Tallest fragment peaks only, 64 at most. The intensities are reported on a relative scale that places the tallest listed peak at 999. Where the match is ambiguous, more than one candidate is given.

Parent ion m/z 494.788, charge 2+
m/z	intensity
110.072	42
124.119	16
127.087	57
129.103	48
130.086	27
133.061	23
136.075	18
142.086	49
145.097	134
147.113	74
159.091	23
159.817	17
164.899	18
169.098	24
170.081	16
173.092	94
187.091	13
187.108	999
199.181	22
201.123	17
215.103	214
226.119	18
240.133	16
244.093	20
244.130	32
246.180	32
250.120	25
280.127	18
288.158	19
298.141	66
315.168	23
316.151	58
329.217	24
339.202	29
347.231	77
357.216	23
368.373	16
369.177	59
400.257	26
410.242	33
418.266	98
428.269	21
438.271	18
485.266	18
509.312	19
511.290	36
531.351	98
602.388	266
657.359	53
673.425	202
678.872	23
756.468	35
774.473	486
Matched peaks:
mz,ion
187.11,a2
774.47,y8
602.39,y6
215.10,b2
673.43,y7
145.10,int TA-28
418.27,y4
531.35,y5
173.09,int TA
347.23,y3
147.11,y1
298.14,b3-18
369.18,b4-18
316.15,b3
129.10,y1-18
756.47,y8-18
244.13,int TAA
246.18,y2
130.09,y1-17
400.26,y4-18
329.22,y3-18
357.22,int TAAI
428.27,y9-18^2
288.16,a3
226.12,int TAA-18
201.12,int VT
Rank 1: DVTAAIATVK
Posterior probability: 0.99
PTMs: none; Chemical formula: C43H77N11O15; Monoisotopic mass: 987.5601 Da; Share of listed intensity explained: 83%; Backbone bonds with an ion: 8 of 9; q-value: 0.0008; Source protein: Tubulin alpha chain (BV898_03794, A0A1W0X4L7); Protein's organism: Hypsibius exemplaris; Neutral mass: 987.561 Da; Residues the ladder does not order: D1-V2

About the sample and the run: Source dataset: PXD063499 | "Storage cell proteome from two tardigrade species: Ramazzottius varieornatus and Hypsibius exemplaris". Species in the dataset: Ramazzottius varieornatus and Hypsibius exemplaris. Sample details: material: storage cells; treatment: starved 48 h. The proteins had been digested by trypsin. Instrument used: Orbitrap Exploris 480. Fragmentation used: HCD.